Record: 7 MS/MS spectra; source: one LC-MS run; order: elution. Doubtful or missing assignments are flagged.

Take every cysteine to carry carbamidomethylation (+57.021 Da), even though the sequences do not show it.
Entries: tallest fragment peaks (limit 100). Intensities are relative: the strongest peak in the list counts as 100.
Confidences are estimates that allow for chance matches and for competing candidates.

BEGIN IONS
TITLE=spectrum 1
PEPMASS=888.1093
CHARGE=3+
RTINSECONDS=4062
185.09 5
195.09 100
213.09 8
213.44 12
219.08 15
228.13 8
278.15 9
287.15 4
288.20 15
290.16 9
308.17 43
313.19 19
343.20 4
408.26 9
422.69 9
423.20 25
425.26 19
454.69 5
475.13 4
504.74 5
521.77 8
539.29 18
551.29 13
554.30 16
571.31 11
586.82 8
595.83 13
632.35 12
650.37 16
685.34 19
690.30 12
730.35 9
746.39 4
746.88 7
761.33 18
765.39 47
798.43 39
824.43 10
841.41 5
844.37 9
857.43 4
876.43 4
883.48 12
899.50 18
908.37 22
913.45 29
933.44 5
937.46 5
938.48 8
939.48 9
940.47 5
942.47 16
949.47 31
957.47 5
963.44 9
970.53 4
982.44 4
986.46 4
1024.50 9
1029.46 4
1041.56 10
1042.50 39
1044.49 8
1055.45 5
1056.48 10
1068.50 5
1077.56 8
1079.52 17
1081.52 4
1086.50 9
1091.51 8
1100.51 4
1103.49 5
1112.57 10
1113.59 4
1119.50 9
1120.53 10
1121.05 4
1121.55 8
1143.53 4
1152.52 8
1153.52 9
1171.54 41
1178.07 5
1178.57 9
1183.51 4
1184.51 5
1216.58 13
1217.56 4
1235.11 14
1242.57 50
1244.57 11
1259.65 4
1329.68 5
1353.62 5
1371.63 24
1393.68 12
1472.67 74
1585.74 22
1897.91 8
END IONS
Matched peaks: y2 +IR 288.20; y3 +H 425.26; y4 +E 554.30; y5 +M 685.34; y6 +L 798.43; y7 +D 913.45; y8 +E 1042.50; y9 +E 1171.54; y10 +A 1242.57; y11 +E 1371.63; y12 +T 1472.67; y13 +I 1585.74; y14^2+ +K 857.43; y16 +PS 1897.91; y20^2+ 1178.07; b2 +GH 195.09; b3 +L 308.17; b4 +D 423.20; b5 +K 551.29; b6 +V 650.37; b7 +D 765.39; b9 +PS 949.47; b10 +K 1077.56; b10^2+ 539.29; b11^2+ +I 595.83; b14^2+ +TEA 746.39; y8-18 1024.50; y9-18 1153.52; y11-18 1353.62; y16-18^2+ 940.47; b3-18 290.16; b6-18 632.35; b11-18^2+ 586.82; internal PS 185.09; internal DP 213.09; internal PSK 313.19; internal DKV 343.20; y20^2+ iso1 1178.57
Proposed peptide: GHLDKVDPSKITEAEEDLMEHIR
P(correct): 75%
Next best: another sequence or form, probability 25%

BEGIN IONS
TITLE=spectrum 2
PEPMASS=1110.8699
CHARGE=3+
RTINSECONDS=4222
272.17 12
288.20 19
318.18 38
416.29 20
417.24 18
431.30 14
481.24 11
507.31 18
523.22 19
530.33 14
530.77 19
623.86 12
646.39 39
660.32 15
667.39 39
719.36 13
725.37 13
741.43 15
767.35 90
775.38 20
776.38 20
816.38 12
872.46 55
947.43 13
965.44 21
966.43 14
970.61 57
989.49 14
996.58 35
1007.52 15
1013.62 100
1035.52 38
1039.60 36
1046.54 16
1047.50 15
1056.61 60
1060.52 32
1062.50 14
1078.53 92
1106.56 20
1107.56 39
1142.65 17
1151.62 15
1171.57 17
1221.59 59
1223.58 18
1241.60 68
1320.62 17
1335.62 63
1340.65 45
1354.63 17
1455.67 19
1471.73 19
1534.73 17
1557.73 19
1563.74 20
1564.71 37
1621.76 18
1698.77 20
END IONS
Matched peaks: y3 +NGK 318.18; y4 +V 417.24; y5 +L 530.33; y6 +H 667.39; y10 1171.57; y13 +YEA 1534.73; b7 741.43; b8 +M 872.46; b9 +Y 1035.52; b10 +A 1106.56; b11 +D 1221.59; b12 +N 1335.62; b14 +ID 1563.74; y12-17 1354.63; b10 iso1 1107.56
Proposed peptide: RILGEATMYADNIDTEYEADM[+15.9949]ELHLVNGK at M+3
P(correct): 90%
PTMs: oxidation on M21 | Elemental formula: C142H223N37O51S2 | Share of listed intensity explained: 28% | Residues whose order the peaks leave open: R1-T7, I13-D14, T15-E16, Y17-A19, D20-L23, N27-K29

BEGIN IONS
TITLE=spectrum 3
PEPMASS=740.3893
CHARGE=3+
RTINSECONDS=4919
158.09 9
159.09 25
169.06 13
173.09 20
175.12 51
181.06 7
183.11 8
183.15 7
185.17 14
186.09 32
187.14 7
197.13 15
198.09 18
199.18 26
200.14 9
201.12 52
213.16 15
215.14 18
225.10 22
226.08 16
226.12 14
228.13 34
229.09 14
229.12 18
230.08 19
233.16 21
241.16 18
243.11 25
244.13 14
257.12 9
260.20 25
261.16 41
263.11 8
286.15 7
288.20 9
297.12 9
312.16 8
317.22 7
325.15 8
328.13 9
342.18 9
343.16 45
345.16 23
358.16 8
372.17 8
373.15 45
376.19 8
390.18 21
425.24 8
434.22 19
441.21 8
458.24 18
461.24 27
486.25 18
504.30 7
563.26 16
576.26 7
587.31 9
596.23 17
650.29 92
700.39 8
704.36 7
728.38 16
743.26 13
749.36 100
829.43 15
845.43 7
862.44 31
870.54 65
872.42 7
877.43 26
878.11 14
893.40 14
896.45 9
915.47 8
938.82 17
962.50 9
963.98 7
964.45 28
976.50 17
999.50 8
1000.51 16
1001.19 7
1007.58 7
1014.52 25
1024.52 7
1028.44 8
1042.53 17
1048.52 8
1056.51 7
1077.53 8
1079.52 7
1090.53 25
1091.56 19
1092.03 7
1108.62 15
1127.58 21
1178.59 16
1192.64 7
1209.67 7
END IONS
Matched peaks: y2 +IK 260.20; y8 870.54; y9 +H 1007.58; y9^2+ 504.30; y10 +T 1108.62; y11 +T 1209.67; y13^2+ +DM 728.38; b2 +QN 243.11; b3 +F 390.18; b14^2+ 829.43; y4-17^2+ 215.14; y11-17 1192.64; b2-18 225.10; b2-17 226.08; b3-18 372.17; b3-17 373.15
Proposed peptide: QNFLLFDMTTHPLVDSVIK at M+1
P(correct): 99%
PTMs: none | Elemental formula: C102H160N24O29S | Share of listed intensity explained: 18% | Protein's organism: Dreissena polymorpha | Residues whose order the peaks leave open: Q1-N2, L4-F6, D7-M8, P12-V14, D15-V17, I18-K19

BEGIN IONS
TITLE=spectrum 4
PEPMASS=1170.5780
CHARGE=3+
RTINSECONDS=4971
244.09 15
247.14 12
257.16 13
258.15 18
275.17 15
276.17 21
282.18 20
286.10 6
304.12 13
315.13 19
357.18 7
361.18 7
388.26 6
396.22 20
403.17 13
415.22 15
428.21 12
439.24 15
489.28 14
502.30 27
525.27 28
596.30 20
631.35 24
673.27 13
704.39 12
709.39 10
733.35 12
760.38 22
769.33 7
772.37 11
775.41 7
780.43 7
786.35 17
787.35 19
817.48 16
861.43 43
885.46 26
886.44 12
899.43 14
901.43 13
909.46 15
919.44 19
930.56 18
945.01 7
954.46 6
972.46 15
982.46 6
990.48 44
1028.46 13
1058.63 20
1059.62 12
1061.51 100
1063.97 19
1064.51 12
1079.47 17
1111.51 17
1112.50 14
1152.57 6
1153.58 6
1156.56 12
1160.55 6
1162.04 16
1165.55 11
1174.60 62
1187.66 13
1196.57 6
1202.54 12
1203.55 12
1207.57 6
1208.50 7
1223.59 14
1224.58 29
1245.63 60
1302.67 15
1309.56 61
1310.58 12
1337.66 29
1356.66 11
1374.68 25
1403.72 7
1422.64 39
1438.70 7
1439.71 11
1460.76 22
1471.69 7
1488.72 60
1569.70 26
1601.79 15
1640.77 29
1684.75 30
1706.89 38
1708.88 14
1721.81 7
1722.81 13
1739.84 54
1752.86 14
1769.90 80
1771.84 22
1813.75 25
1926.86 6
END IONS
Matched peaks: y2 +QK 275.17; y3 +I 388.26; y4 +N 502.30; y5 +E 631.35; y6 +E 760.38; y7 +T 861.43; y8 +E 990.48; y9 +A 1061.51; y10 +L 1174.60; y11 +A 1245.63; y12 +E 1374.68; y13 +N 1488.72; y14 +I 1601.79; y16 +PA 1769.90; y16^2+ 885.46; b2 +FK 276.17; b3 +Y 439.24; b8 982.46; b10 +EL 1224.58; b11 +L 1337.66; b12 +T 1438.70; b14 +SD 1640.77; b15 +V 1739.84; b17^2+ +PA 954.46; b26^2+ 1439.71; y2-18 257.16; y2-17 258.15; y8-18 972.46; y12-18 1356.66; y13-17 1471.69; y16-17 1752.86; b15-18 1721.81; b15-17 1722.81; internal NE 244.09; internal PAI 282.18; internal TSD-18 286.10; internal TSD 304.12; internal NEA 315.13; internal INE 357.18; internal PAIN 396.22; internal CEL 403.17; internal LAET 415.22; internal AINE 428.21; internal PAINE 525.27; internal PAINEA 596.30; internal PNTACE 673.27
Proposed peptide: FKYPNTACELLTSDVPAINEALAETEENIQK at M+1
P(correct): 99%
PTMs: only the fixed ones | Elemental formula: C153H242N38O54S | Share of listed intensity explained: 58% | Protein's organism: Dreissena polymorpha | Residues whose order the peaks leave open: F1-K2, P4-C8, E9-L10, S13-D14, P16-A17, Q30-K31

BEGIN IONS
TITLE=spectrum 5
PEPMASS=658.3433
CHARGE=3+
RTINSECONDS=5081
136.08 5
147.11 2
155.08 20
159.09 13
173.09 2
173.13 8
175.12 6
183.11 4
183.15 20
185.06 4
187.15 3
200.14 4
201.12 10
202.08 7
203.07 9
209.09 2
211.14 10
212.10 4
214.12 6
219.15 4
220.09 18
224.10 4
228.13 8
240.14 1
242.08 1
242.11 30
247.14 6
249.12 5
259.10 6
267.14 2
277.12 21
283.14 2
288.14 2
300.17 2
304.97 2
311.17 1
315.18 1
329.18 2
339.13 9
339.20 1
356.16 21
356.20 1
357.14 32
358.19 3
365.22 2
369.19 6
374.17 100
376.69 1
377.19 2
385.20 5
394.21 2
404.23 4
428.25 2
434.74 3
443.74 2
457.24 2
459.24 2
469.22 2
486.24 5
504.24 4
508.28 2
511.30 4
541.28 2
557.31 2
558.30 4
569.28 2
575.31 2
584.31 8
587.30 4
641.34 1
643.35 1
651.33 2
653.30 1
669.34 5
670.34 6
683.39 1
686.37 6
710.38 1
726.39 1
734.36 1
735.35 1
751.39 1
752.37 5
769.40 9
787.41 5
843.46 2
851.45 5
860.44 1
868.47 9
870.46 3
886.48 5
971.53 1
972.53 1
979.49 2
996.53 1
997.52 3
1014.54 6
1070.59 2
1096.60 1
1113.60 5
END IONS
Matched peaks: y2 +SN 220.09; y3 +G 277.12; y4 +P 374.17; y6 +PL 584.31; b2 +VT 201.12; b4 +WK[+43.0058] 558.30; b5 +Q 686.37; b6 +T 787.41; b6^2+ 394.21; b7 +V 886.48; b7^2+ 443.74; b8 +Q 1014.54; b9 +V 1113.60; b9^2+ 557.31; y2-18 202.08; y2-17 203.07; y3-18 259.10; y4-18 356.16; y4-17 357.14; b2-18 183.11; b3-18 369.19; b4-17 541.28; b5-17 669.34; b6-18 769.40; b6-18^2+ 385.20; b7-18 868.47; b7-18^2+ 434.74; b8-18 996.53; b8-17 997.52; a2 173.13; internal PG 155.08; internal PL-28 183.15; internal VQ-28 200.14; internal PL 211.14; internal VF-28 219.15; internal PGS-18 224.10; internal VQ 228.13; internal PGS 242.11; internal VF 247.14; internal TW 288.14; internal K[+43.0058]Q 300.17; internal QTV-18 311.17; internal QTV 329.18; internal WK[+43.0058] 358.19; internal PLPG 365.22; internal TVQV 428.25; internal QTVQ 457.24; internal TWK[+43.0058] 459.24; internal WK[+43.0058]Q 486.24; internal QVFE 504.24; Imm-W 159.09
Proposed peptide: VTWK[+43.0058]QTVQVFEPLPGSN
P(correct): 90%
PTMs: carbamylation on K4 | Elemental formula: C90H137N23O27 | Share of listed intensity explained: 79% | Protein's organism: Dreissena polymorpha | Residues whose order the peaks leave open: V1-T2, W3-K4, F10-E11, P12-L13, S16-N17

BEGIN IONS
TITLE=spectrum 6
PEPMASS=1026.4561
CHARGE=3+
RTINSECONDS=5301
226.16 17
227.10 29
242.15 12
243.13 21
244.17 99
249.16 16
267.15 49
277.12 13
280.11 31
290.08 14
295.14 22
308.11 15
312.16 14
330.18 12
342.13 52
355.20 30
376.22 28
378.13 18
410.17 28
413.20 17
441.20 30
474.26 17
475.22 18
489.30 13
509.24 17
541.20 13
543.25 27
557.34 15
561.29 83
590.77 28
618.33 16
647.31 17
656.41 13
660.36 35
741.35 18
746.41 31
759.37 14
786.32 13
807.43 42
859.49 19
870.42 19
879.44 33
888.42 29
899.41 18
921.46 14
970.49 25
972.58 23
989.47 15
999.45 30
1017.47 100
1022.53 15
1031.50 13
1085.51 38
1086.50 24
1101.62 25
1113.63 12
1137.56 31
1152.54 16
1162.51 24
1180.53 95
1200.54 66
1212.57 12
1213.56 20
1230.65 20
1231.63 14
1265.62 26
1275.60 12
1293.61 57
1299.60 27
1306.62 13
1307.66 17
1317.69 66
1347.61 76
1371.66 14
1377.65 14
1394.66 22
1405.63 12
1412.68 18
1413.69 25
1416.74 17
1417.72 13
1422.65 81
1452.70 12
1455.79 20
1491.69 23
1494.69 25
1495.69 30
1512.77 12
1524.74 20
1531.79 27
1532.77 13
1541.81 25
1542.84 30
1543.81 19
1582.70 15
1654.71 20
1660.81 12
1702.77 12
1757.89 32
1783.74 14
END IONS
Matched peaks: y2 +PK 244.17; y4 +TE 474.26; y5 +S 561.29; y6 +V 660.36; y7 +F 807.43; y8 +Y 970.49; y9 +D 1085.51; y10 +D 1200.54; y11 +F 1347.61; y12 +F 1494.69; y13 +C 1654.71; y14 +E 1783.74; b4 543.25; b6 +PT 741.35; b7 +F 888.42; b8 +E 1017.47; b8^2+ 509.24; b9 +Y 1180.53; b9^2+ 590.77; b10 +L 1293.61; b10^2+ 647.31; b11 +E 1422.65; b12 +C 1582.70; y2-18 226.16; y3-18 355.20; b7-18 870.42; b8-18 999.45; b9-18 1162.51; b10-18 1275.60; b11-17 1405.63; a8 989.47; a9 1152.54; a10 1265.62; a11 1394.66; internal EP 227.10; internal LE 243.13; internal FF-28 267.15; internal FE 277.12; internal CF-28 280.11; internal EC 290.08; internal FF 295.14; internal CF 308.11; internal FDD 378.13; internal PTFE 475.22; internal FDDY 541.20; y12 iso1 1495.69
Proposed peptide: EEQRPTFEYLECFFDDYFVSTEPK at M+1
P(correct): 99%
PTMs: only the fixed ones | Elemental formula: C141H194N30O46S | Share of listed intensity explained: 58% | Protein's organism: Dreissena polymorpha | Residues whose order the peaks leave open: E1-R4, P5-T6, T21-E22, P23-K24

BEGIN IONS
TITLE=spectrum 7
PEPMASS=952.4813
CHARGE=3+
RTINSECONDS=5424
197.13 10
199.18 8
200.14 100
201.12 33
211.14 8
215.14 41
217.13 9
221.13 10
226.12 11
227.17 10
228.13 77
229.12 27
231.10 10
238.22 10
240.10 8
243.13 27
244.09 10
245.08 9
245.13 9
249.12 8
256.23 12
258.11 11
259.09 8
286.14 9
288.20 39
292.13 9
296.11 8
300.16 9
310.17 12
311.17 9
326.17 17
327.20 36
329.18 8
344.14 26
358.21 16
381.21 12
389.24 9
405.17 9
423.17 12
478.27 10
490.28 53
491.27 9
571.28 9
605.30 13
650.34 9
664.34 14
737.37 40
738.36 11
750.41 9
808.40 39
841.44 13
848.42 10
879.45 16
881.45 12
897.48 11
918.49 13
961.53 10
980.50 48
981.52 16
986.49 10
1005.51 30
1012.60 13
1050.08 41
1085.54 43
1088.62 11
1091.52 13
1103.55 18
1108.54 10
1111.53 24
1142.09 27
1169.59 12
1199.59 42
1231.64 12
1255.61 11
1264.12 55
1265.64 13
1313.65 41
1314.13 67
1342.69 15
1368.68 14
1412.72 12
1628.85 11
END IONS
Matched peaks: y2 +IR 288.20; y8 918.49; y12 1412.72; y14^2+ +IR 841.44; y18^2+ 1085.54; y19^2+ +I 1142.09; y20^2+ +D 1199.59; y21^2+ +E 1264.12; y22^2+ +V 1313.65; b2 +NL 228.13; b3 +V 327.20; b5 +ED 571.28; y21-17^2+ 1255.61; b3-17 310.17; a2 200.14; internal VED 344.14
Proposed peptide: NLVEDITEEEIRAFFEGETITEIR at M+2
P(correct): 90%
PTMs: none | Elemental formula: C125H197N31O45 | Share of listed intensity explained: 34% | Residues whose order the peaks leave open: N1-L2, T7-E10, I11-R12, A13-E16, G17-E22, I23-R24

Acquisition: Sample species: Dreissena polymorpha. Proteins were cut into peptides with trypsin. The experiment used Q Exactive as its mass spectrometer.